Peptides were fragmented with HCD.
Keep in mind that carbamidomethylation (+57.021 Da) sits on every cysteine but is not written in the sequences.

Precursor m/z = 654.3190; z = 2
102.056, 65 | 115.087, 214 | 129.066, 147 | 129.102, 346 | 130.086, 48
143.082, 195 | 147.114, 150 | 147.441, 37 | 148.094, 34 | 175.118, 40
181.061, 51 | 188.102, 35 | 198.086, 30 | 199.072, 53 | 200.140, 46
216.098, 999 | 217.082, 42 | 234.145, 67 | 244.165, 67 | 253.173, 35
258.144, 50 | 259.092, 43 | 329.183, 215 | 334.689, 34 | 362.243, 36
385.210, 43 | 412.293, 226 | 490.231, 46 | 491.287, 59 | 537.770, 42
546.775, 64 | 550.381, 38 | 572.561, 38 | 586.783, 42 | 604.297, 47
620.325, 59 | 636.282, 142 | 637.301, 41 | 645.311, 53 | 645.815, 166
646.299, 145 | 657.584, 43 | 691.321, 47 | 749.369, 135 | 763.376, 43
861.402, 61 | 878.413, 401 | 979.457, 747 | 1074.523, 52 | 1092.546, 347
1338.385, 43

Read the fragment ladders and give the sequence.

Given a precursor m/z of 654.3190 and a charge of 2+, the neutral mass equals 1306.623 Da.

From the C-terminus, the y series, with water plus one proton (19.018) as its origin:
y1 147.114: +128.096 = K
y2 234.145: +87.031 = S
y3 362.243: +128.098 = K
y4 491.287: +129.044 = E
y5 620.325: +129.038 = E
y6 749.369: +129.044 = E
y7 878.413: +129.044 = E
y8 979.457: +101.044 = T
y9 1092.546: +113.089 = L/I
Last y -> MH+ (whole peptide): 215.08 = a gap that may be N + T, or Q + S (this step gives no order)

b series (read from the N-terminus; start 1.007, a proton):
b2 216.098: +215.091 = a gap that may be N + T, or Q + S (this step gives no order)
b3 329.183: +113.085 = L/I

Partial sequence: <gap 215.091>LTEEEEKSK. I and L are not distinguished.

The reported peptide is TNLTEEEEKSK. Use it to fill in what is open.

TN weighs 215.091, for the gap of 215.091.
Peptide mass: 1306.625 Da (calculated).

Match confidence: 0.99
What each peak is: 102.06 E immonium, 129.10 y1-H2O, 130.09 y1-NH3, 147.11 y1, 188.10 a2, 198.09 b2-H2O, 199.07 b2-NH3, 216.10 b2, 234.15 y2, 258.14 internal EK, 259.09 internal EE, 329.18 b3, 362.24 y3, 490.23 y8++, 491.29 y4, 537.77 y9-H2O++, 546.78 y9++, 620.33 y5, 645.31 parent-H2O++, 645.82 parent-NH3++, 749.37 y6, 878.41 y7, 979.46 y8, 1074.52 y9-H2O, 1092.55 y9